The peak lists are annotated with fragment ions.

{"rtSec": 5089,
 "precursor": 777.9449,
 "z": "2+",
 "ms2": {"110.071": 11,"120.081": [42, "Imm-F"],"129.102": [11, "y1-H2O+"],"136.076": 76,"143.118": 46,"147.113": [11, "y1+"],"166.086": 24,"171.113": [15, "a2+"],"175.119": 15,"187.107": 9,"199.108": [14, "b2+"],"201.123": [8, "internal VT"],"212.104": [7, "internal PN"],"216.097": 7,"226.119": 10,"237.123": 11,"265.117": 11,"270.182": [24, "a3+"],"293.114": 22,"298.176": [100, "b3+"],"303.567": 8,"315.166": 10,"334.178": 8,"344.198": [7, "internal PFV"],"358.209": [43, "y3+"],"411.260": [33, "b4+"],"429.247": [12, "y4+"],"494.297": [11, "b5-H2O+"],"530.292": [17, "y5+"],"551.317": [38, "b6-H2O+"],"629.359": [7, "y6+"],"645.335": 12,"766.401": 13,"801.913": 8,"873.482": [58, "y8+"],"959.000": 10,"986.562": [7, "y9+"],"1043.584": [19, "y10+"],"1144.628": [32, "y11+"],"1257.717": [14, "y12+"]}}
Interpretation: (+27.99)-VAVLTGLPFVTAPNK, 85%
Chemical formula: C73H119N17O20
Theoretical neutral mass: 1553.8817 Da
Precursor mass error: -4.2 ppm
Explained intensity: 63%
Bonds covered: 11 of 14
Organism: Bos taurus
Order taken from the database: V1-A2, P8-F9, P13-N14

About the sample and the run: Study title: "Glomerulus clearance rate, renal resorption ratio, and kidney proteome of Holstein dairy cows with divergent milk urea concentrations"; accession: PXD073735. Origin (species): Bos taurus. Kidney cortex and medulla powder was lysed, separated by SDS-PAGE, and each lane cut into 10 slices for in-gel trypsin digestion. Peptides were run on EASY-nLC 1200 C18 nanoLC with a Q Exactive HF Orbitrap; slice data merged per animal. Experimental condition: strain: German Holstein; material: kidney cortex and medulla; medium: total mixed ration, 15% crude protein. Cleavage enzyme: trypsin. Acquisition was done on Q Exactive HF.